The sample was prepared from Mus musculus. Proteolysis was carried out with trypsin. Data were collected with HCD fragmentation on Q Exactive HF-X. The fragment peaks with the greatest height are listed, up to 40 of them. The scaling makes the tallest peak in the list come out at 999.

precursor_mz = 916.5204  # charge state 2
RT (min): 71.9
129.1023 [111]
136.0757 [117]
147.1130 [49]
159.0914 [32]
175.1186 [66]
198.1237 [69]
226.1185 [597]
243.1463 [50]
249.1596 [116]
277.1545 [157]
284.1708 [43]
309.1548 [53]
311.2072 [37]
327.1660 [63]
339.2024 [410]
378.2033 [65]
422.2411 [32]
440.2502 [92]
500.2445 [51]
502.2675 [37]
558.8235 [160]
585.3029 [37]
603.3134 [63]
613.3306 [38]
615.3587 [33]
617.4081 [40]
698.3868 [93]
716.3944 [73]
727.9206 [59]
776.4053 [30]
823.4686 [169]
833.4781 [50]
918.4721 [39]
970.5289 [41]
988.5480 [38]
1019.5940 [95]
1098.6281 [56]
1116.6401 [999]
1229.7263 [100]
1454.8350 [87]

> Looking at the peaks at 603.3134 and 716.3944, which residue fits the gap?
The two peaks differ by 113.0810; this matches leucine or isoleucine (L/I), residue mass 113.0841.

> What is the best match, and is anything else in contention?
YLTPQLPPVPIISEHK
Match confidence: 0.99

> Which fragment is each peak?
147.1130	y1
284.1708	y2
500.2445	y4
613.3306	y5
823.4686	y7
1019.5940	y9
1116.6401	y10
558.8235	y10++
1229.7263	y11
615.3587	y11++
1454.8350	y13
727.9206	y13++
277.1545	b2
378.2033	b3
603.3134	b5
716.3944	b6
129.1023	y1-H2O
1098.6281	y10-H2O
585.3029	b5-H2O
698.3868	b6-H2O
249.1596	a2
198.1237	PQ-CO internal
226.1185	PQ internal
309.1548	TPQ-H2O internal
327.1660	TPQ internal
339.2024	PQL internal
440.2502	LTPQ internal
136.0757	immonium Y

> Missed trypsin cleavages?
There are none.